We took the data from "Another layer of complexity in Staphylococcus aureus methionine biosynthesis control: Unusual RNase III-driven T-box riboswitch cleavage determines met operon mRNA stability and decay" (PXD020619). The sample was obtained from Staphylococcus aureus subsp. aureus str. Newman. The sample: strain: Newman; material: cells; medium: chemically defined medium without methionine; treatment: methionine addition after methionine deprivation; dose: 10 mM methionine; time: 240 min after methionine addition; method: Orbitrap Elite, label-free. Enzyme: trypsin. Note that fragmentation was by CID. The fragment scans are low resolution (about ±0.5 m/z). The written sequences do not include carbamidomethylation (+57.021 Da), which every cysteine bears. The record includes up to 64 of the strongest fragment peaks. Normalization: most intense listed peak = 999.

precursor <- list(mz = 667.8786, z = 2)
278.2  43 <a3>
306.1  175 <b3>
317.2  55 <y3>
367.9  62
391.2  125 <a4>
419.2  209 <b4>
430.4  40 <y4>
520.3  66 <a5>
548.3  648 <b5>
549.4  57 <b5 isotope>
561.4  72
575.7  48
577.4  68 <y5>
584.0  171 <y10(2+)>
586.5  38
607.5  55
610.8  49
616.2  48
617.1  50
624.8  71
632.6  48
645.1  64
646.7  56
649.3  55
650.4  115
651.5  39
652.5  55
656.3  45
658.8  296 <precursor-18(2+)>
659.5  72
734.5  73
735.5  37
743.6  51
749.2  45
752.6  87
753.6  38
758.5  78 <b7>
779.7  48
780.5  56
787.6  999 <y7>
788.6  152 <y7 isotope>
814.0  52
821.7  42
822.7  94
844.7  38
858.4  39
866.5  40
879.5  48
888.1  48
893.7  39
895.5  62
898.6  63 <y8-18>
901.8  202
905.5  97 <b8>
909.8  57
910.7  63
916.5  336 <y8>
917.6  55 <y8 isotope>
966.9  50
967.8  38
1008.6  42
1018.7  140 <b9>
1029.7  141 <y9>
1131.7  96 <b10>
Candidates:
  [Gln->pyro-Glu]-QGHLEPIFILGK, 0.99
Mods: cyclisation to pyroglutamate on the N-terminus
Molecular formula: C64H99N15O16
Calculated mass: 1333.7394 Da
Cleavages seen: 8 of 11
Species: Staphylococcus aureus
Stretches of unproven order: Q1-G2, P6-I7, G11-K12